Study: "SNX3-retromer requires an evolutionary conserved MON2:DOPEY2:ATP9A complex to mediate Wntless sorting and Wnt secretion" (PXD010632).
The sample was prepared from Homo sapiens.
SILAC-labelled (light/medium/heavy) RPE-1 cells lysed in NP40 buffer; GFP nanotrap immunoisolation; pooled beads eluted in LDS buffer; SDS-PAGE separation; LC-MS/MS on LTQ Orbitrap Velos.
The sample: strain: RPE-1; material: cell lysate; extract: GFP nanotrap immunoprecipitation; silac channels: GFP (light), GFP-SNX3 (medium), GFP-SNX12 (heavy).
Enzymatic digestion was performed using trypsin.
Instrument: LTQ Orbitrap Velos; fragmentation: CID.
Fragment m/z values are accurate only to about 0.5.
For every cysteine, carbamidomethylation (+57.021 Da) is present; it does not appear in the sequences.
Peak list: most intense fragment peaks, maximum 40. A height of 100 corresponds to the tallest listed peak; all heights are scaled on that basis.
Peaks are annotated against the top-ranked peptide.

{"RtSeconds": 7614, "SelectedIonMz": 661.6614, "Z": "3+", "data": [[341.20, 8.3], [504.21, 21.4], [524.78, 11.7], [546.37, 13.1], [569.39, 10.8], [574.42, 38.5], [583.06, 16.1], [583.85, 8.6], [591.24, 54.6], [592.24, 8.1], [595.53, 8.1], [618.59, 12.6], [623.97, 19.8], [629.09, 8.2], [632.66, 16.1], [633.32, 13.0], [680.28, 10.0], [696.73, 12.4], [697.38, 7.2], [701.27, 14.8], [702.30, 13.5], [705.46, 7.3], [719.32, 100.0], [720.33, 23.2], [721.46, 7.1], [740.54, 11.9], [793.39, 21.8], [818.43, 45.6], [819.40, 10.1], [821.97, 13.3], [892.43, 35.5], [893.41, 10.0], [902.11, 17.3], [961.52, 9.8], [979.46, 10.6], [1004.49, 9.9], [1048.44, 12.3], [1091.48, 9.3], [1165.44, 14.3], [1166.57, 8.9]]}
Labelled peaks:
* 341.20 = y2 +CR(+6)
* 504.21 = y3 +Y
* 591.24 = y4 +S
* 719.32 = y5 +Q
* 818.43 = y6 +V
* 1004.49 = y7 +W
* 1091.48 = y8 +S
* 546.37 = y8 2+
* 680.28 = b5
* 793.39 = b6 +L
* 892.43 = b7 +V
* 979.46 = b8 +S
* 1165.44 = b9 +W
* 632.66 = b10 2+ +V
* 696.73 = b11 2+ +Q
* 740.54 = b12 2+ +S
* 821.97 = b13 2+ +Y
* 902.11 = b14 2+ +C
* 701.27 = y5-H2O
* 574.42 = b9-H2O 2+
* 623.97 = b10-H2O 2+
* 592.24 = y4 M+1
* 720.33 = y5 M+1
* 819.40 = y6 M+1
* 893.41 = b7 M+1
* 1166.57 = b9 M+1
Best match: TR(+6)DDWLVSWVQSYCR(+6)
ID confidence: 99%
Mods: a heavy SILAC label on R2 and a heavy SILAC label on R15
Precursor error: +5.9 ppm
Cleavages seen: 10 of 14
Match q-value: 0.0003
Organism: Homo sapiens
Order taken from the database: T1-W5